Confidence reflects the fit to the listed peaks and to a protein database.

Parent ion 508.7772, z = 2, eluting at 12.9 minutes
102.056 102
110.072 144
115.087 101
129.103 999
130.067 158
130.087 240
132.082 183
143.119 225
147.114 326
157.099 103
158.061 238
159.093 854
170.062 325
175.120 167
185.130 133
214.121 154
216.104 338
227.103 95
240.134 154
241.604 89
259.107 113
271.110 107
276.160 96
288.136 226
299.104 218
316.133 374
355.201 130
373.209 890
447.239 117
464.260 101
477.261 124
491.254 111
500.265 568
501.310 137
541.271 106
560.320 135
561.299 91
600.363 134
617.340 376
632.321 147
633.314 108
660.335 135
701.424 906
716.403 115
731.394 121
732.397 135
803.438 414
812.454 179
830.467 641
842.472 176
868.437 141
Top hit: WETVKPEK (99%)
Calculated monoisotopic mass: 1015.5338 Da; Mass error: +5.9 ppm; Explained intensity: 55%; Backbone bonds with an ion: 7 of 7; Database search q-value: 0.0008; Stretches of unproven order: none
Peak labels: {"129.103": "y1-H2O", "701.424": "y6", "373.209": "y3", "159.093": "immonium W", "830.467": "y7", "500.265": "precursor-NH3++", "316.133": "b2", "147.114": "y1", "130.087": "y1-NH3", "288.136": "a2", "812.454": "y7-H2O", "501.310": "y4", "600.363": "y5", "355.201": "y3-H2O", "102.056": "immonium E", "276.160": "y2", "227.103": "internal PE"}

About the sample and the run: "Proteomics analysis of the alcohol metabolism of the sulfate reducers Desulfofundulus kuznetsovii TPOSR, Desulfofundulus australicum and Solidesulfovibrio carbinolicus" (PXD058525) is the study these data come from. Sample details: material: cells; genotype: wild type; treatment: electron donor: methanol; dose: 20 mM; medium: sulfate basal medium with cobalt and vitamin B12; time: mid-exponential phase. enzyme=trypsin. Note that the data were acquired on Orbitrap Exploris 480 with HCD fragmentation.